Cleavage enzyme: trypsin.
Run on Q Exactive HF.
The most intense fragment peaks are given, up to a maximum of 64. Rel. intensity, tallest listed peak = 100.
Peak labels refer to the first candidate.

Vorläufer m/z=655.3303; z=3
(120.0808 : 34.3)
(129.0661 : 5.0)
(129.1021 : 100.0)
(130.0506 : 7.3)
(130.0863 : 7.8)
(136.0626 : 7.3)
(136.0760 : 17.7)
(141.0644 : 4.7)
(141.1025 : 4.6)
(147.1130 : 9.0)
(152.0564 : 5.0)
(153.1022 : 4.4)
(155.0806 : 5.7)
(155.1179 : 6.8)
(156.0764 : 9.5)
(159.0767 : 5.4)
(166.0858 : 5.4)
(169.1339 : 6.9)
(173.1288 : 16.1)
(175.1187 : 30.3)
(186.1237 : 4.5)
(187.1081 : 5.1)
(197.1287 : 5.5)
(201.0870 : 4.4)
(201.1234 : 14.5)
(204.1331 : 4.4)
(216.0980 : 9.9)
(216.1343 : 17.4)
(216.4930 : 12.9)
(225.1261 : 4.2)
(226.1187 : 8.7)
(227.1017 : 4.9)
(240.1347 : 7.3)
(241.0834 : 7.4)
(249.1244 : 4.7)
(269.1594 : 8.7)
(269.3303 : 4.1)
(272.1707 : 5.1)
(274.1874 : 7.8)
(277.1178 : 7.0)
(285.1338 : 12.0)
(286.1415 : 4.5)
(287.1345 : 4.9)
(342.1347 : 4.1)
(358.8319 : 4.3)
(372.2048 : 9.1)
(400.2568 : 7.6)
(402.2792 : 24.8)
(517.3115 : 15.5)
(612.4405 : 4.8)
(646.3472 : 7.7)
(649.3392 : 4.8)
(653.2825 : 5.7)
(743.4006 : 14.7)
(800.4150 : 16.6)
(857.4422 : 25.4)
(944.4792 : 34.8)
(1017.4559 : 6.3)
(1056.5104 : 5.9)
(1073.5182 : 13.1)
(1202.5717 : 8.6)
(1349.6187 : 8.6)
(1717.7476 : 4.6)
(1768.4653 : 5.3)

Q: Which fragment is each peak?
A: y1+ +R 175.1187, y2+ +V 274.1874, y3+ +K 402.2792, y4+ +D 517.3115, y5+ +E 646.3472, y6+ +P 743.4006, y6++ 372.2048, y7+ +G 800.4150, y8+ +G 857.4422, y9+ +S 944.4792, y10+ +E 1073.5182, y11+ +E 1202.5717, y12+ +F 1349.6187, b2+ +IS 201.1234, b4+ +KA 400.2568, y10-NH3+ 1056.5104, a2+ 173.1288, int(AS-H2O) 141.0644, int(GP) 155.0806, int(AS) 159.0767, int(SQ) 216.0980, int(SK) 216.1343, int(PE) 227.1017, int(FE-CO) 249.1244, int(FE) 277.1178, int(ASQ) 287.1345, immonium F 120.0808

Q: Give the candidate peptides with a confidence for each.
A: ISKASQFEESGGPEDKVR
Confidence: firm, 99%

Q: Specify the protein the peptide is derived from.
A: Conidiation-specific protein 6 (CNMCM8927_007603, A0AAN6BNW7, Aspergillus lentulus), residues 82 to 99 (other genes whose proteins hold it: 1).

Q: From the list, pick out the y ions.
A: y1, y2, y3, y4, y5, y6, y7, y8, y9, y10, y11 and y12.

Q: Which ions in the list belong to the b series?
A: b2 and b4.

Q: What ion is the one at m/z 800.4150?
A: Identity of m/z 800.4150: y7+ - the last 7 residues (GPEDKVR), charge 1+.